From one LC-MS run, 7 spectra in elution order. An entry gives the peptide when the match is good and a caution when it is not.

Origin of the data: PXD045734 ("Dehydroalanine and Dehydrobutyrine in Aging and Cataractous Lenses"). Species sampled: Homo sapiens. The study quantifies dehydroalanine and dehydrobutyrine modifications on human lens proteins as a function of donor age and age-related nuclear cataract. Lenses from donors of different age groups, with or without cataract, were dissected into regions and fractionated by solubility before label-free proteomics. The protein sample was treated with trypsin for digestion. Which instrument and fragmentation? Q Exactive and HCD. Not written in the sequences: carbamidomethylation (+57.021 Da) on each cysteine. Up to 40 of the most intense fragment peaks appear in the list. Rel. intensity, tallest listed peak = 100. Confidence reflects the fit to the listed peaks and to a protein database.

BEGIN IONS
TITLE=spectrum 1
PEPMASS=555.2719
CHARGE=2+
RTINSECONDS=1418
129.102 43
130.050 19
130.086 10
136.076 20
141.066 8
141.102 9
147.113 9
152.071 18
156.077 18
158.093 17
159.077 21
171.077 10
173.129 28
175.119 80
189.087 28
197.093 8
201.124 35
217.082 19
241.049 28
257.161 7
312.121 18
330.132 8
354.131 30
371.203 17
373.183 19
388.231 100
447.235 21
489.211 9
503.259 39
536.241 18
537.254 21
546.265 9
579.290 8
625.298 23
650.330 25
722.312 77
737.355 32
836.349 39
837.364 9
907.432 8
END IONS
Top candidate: SERSFDNVR [secure, 99%]
Mods: none; Elemental formula: C45H72N16O17; Matched intensity: 55%; Protein's organism: Homo sapiens; Order not fixed by the main ion series: S1-E2
Interpreted peaks: 388.23 is y3, 175.12 is y1, 722.31 is b6, 503.26 is y4, 836.35 is b7, 737.36 is y6, 189.09 is a2, 650.33 is y5, 447.24 is y7^2, 373.18 is b3, 217.08 is b2, 371.20 is y3-17, 158.09 is y1-17, 546.27 is precursor-18^2, 257.16 is y2-17

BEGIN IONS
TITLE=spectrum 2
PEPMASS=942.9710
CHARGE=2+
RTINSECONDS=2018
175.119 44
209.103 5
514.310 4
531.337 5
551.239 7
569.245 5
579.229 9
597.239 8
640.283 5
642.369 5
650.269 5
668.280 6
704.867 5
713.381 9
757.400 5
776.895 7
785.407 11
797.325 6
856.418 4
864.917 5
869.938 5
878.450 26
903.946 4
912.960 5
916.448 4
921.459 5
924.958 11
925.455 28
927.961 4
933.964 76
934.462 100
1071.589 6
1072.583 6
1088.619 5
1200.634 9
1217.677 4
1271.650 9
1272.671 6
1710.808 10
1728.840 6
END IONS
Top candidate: EWGSHAQ(+0.98)TSQIQSIRR [probable, 95%]
Mods: deamidation on Q7; Elemental formula: C79H125N27O27; Matched intensity: 77%; Protein's organism: Homo sapiens; Order not fixed by the main ion series: G3-S4, T8-Q12, S13-R15
Interpreted peaks: 934.46 is precursor-17^2, 933.96 is precursor-18^2, 175.12 is y1, 878.45 is y15^2, 785.41 is y14^2, 1710.81 is b15, 713.38 is y12^2, 579.23 is b5-18, 1200.63 is y10-17, 597.24 is b5, 776.90 is y14-17^2, 797.33 is b7, 668.28 is b6, 1071.59 is y9-17, 569.25 is a5, 650.27 is b6-18, 531.34 is y4, 704.87 is y12-17^2, 209.10 is int. HA, 869.94 is y15-17^2, 640.28 is a6, 1088.62 is y9, 642.37 is y5-17, 514.31 is y4-17

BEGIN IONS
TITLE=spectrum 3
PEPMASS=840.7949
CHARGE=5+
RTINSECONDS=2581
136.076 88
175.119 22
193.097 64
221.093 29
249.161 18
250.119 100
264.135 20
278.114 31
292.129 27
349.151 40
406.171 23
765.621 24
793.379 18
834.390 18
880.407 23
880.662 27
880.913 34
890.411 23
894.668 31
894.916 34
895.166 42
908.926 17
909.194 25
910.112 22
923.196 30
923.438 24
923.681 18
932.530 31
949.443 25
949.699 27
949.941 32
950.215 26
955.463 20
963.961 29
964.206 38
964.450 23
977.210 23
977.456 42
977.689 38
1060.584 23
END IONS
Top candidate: no confident match

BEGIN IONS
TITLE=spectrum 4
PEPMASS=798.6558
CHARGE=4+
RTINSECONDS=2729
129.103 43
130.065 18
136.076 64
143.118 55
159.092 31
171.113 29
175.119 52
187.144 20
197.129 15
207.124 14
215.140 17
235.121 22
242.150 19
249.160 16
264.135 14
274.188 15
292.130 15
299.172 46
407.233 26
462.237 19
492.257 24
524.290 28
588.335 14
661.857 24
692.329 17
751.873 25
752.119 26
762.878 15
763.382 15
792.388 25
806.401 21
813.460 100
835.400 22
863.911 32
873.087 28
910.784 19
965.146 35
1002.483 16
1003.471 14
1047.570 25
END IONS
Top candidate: unassigned

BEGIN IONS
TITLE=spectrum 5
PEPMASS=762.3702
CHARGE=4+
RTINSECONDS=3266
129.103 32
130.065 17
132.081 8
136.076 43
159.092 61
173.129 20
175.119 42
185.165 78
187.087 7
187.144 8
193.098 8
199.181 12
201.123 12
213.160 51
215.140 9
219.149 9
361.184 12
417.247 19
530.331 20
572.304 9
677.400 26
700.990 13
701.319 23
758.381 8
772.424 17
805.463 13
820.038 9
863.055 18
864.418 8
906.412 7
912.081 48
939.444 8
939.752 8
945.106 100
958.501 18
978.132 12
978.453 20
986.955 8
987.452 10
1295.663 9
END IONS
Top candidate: none found

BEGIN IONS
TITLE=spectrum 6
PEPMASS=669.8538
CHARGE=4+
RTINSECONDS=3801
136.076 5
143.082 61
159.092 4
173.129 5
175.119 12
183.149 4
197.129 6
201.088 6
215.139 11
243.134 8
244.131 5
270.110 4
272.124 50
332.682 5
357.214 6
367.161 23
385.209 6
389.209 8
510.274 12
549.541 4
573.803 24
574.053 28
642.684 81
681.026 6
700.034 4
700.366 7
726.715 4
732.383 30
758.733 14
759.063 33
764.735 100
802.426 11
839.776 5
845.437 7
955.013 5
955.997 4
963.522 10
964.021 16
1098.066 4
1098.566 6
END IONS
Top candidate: AAELPPGN(+0.98)YRLVVFELENFQGRR [uncertain, 40%]
Interpreted peaks: 764.74 is y19^3, 642.68 is y15^3, 143.08 is b2, 272.12 is b3, 732.38 is y18^3, 367.16 is int. PPGN(+0.98), 964.02 is y15^2+i, 175.12 is y1, 510.27 is y8^2, 215.14 is int. EL-28, 802.43 is y20^3, 963.52 is y15^2, 389.21 is y6^2, 243.13 is int. EL, 845.44 is y21^3, 700.37 is y17^3+i, 201.09 is int. AE, 681.03 is y16^3, 357.21 is a4, 1098.57 is y18^2+i, 385.21 is b4, 955.01 is y15-17^2, 136.08 is imm. Y, 244.13 is a3, 700.03 is y17^3, 1098.07 is y18^2, 270.11 is int. PGN(+0.98)

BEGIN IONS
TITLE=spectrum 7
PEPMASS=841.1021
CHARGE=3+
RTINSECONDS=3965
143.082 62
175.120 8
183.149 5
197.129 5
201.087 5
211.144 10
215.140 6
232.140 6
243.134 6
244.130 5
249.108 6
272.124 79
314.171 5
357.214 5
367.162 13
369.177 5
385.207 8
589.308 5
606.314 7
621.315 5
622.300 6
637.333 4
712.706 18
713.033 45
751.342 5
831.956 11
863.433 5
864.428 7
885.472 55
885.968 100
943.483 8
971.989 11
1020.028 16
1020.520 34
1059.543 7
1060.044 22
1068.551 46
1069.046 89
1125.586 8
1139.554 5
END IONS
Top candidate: AAELPPGN(+0.98)YRLVVFELENFQ(+0.98)GR [uncertain, 60%]; AAELPPGN(+0.98)YRLVVFELEN(+0.98)FQGR [uncertain, 40%]
The doubt is over which residue is modified.
Protein's organism: Homo sapiens
Interpreted peaks (first sequence): 885.97 is b16^2, 1069.05 is y18^2, 272.12 is b3, 143.08 is b2, 1020.52 is y17^2, 1060.04 is y18-18^2, 367.16 is y6-18^2, 971.99 is y16^2, 211.14 is int. LP, 385.21 is b4, 1125.59 is y19^2, 175.12 is y1, 943.48 is y15^2, 864.43 is y7, 215.14 is int. EL-28, 243.13 is int. EL, 232.14 is y2, 622.30 is y5, 244.13 is a3, 751.34 is y6, 201.09 is int. AE, 314.17 is int. AEL, 357.21 is a4, 183.15 is int. LP-28